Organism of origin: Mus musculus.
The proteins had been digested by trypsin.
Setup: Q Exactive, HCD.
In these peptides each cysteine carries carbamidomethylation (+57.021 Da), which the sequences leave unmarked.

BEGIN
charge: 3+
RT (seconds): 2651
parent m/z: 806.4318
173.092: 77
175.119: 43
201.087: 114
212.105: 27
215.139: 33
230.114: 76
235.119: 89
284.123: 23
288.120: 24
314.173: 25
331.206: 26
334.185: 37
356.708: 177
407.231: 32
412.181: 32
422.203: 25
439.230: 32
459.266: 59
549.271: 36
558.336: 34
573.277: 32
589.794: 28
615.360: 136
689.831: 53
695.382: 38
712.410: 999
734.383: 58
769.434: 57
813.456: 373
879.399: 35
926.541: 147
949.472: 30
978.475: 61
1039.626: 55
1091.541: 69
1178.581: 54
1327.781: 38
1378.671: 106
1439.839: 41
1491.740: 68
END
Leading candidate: AETQSQPHVLSAELLTPGVQGVR (firm)
Formula: C104H173N31O35
Theoretical neutral mass: 2416.2710 Da
Error: +1.0 ppm
Bonds covered: 14 of 22
Observed mass: 2416.274 Da
Residues whose order the peaks leave open: A1-E2, T3-H8, A12-E13, G21-V22
Fragment ions:
175.119,y1 +R
331.206,y3 +GV
459.266,y4 +Q
558.336,y5 +V
615.360,y6 +G
712.410,y7 +P
356.708,y7(2+)
813.456,y8 +T
407.231,y8(2+)
926.541,y9 +L
1039.626,y10 +L
1439.839,y14
201.087,b2 +AE
879.399,b8
978.475,b9 +V
1091.541,b10 +L
1178.581,b11 +S
589.794,b11(2+)
1378.671,b13 +AE
689.831,b13(2+)
1491.740,b14 +L
695.382,y7-17
284.123,b3-18
412.181,b4-18
173.092,a2
212.105,internal TQ-18
215.139,internal LT
230.114,internal TQ
235.119,internal PH
288.120,internal SAE
314.173,internal AEL
334.185,internal PHV
439.230,internal PGVQG